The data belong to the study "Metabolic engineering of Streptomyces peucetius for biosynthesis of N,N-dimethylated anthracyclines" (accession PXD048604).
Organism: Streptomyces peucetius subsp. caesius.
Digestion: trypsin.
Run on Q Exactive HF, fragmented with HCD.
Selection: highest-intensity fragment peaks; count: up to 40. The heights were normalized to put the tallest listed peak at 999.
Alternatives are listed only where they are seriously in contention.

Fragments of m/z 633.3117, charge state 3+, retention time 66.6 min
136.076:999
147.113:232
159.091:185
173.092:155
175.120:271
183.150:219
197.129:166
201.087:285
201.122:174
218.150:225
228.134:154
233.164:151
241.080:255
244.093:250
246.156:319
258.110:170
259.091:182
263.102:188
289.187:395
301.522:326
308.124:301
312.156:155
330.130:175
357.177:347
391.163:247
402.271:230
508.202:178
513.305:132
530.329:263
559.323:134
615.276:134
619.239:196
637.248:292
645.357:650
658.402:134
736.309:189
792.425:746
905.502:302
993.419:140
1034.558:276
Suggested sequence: SGYAEEVQELFDQLAAK
Confidence: 0.99
Modifications: none
Calculated mass: 1896.9105 Da
Precursor error: +1.4 ppm
Intensity explained: 79%
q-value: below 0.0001
Source protein: Coproheme decarboxylase (chdC, A0ABY6IDR7)
Location: 40-56
Species: Streptomyces peucetius
Measured neutral mass: 1896.913 Da
Peak labels: 136.076 is immonium Y; 792.425 is y7; 645.357 is y6; 289.187 is y3; 357.177 is int. EVQ; 905.502 is y8; 308.124 is b3; 637.248 is b6; 201.087 is int. AE; 1034.558 is y9; 530.329 is y5; 241.080 is int. EE-H2O; 244.093 is int. DQ; 391.163 is int. FDQ; 147.113 is y1; 402.271 is y4; 218.150 is y2; 619.239 is b6-H2O; 736.309 is b7; 263.102 is int. FD; 259.091 is int. EE; 508.202 is b5; 330.130 is int. AEE; 201.122 is y2-NH3; 258.110 is int. QE; 173.092 is int. AE-CO; 228.134 is int. VQ; 993.419 is b9; 513.305 is y5-NH3